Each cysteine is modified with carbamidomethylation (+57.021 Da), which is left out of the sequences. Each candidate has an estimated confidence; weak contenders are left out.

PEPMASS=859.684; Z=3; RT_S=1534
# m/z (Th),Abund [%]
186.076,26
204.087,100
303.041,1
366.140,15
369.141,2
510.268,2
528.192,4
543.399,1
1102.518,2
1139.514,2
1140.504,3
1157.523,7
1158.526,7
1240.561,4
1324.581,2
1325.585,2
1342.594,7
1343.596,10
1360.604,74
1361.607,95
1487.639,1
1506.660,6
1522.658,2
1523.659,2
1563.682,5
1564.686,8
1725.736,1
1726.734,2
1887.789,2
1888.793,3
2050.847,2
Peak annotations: -
Candidate sequences: no reliable match
Measured neutral mass: 2576.030 Da

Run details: Species sampled: Homo sapiens. Digestion was done with trypsin. Instrument and fragmentation method: Q Exactive HF, CID.